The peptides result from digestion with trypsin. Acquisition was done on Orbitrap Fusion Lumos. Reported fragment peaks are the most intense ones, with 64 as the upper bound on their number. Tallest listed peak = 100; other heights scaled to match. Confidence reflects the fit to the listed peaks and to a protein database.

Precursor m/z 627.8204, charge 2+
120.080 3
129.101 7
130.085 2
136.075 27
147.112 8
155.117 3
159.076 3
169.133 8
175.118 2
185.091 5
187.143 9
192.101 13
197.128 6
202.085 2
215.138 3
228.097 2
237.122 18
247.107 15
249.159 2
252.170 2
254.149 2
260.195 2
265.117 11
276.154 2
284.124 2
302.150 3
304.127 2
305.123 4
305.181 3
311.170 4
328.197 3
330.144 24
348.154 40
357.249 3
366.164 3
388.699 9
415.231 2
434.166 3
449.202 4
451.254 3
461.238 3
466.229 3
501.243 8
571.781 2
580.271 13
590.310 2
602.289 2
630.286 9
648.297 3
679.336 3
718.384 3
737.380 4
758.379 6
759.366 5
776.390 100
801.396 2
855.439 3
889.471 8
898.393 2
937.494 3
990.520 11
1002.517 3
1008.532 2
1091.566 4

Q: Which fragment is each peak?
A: 147.112 y1 +K; 276.154 y2 +E; 466.229 y3 +W[Trp->Kynurenin]; 580.271 y4 +N; 679.336 y5 +V; 776.390 y6 +P; 388.699 y6++; 889.471 y7 +I; 990.520 y8 +T; 1091.566 y9 +T; 265.117 b2 +YT; 366.164 b3 +T; 129.101 y1-H2O; 130.085 y1-NH3; 449.202 y3-NH3; 758.379 y6-H2O; 759.366 y6-NH3; 247.107 b2-H2O; 348.154 b3-H2O; 461.238 b4-H2O; 237.122 a2; 169.133 internal-PV-CO; 187.143 internal-TI-CO; 197.128 internal-PV; 215.138 internal-TI; 305.123 internal-NW[Trp->Kynurenin]; 311.170 internal-PVN; 434.166 internal-NW[Trp->Kynurenin]E; 501.243 internal-PVNW[Trp->Kynurenin]; 630.286 internal-PVNW[Trp->Kynurenin]E; 136.075 imm. Y

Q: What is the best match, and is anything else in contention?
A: YTTIPVNW[Trp->Kynurenin]EK (90%)

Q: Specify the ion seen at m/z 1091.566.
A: The identity of the m/z 1091.566 peak is y9: the last 9 residues (TTIPVNWEK), charge 1+.